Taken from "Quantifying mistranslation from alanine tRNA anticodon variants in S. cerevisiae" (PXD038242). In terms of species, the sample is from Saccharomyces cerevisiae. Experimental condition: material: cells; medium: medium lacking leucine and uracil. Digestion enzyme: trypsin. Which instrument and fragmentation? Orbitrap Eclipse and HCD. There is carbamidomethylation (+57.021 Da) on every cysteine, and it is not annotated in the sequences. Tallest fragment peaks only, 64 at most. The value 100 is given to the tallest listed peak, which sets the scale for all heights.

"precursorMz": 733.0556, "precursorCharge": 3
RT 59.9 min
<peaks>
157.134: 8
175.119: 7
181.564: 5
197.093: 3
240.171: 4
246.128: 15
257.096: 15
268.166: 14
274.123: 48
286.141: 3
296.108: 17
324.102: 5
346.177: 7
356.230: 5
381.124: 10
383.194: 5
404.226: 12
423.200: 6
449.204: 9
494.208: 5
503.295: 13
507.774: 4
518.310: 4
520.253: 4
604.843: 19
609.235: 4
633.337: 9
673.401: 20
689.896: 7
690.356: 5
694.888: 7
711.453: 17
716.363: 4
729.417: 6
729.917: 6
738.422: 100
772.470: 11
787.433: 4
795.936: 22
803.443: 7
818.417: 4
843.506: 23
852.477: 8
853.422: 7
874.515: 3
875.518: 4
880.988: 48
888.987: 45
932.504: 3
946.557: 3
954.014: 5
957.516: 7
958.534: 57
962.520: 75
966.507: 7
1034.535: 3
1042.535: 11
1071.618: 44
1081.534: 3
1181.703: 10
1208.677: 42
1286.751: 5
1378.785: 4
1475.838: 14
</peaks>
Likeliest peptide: LCYGLDPK(ac)HIDAVK(ac)VTQR [fairly high, 90%]
Elemental formula: C97H157N27O29S | Error: +4.0 ppm | Observed mass: 2196.145 Da
Peak assignments: y1 at 175.12, PK(ac)-CO internal at 240.17, a2 at 246.13, PK(ac) internal at 268.17, b2 at 274.12, GLD internal at 286.14, CY-CO internal at 296.11, CY internal at 324.10, CYG internal at 381.12, DPK(ac) internal at 383.19, y3 at 404.23, YGLD internal at 449.20, b4 at 494.21, y4 at 503.30, PK(ac)HI internal at 518.31, DPK(ac)H internal at 520.25, y10²⁺ at 604.84, PK(ac)HID internal at 633.34, y5 at 673.40, y11²⁺ at 689.90, y12-H2O²⁺ at 729.42, y12-H2O²⁺+i at 729.92, y12²⁺ at 738.42, y6 at 772.47, y13²⁺ at 795.94, y7 at 843.51, y14²⁺ at 852.48, y15²⁺ at 880.99, y16-NH3²⁺ at 954.01, y8 at 958.53, y16²⁺ at 962.52, y17²⁺ at 1042.54, y9 at 1071.62, y10 at 1208.68, y11 at 1378.79, y12 at 1475.84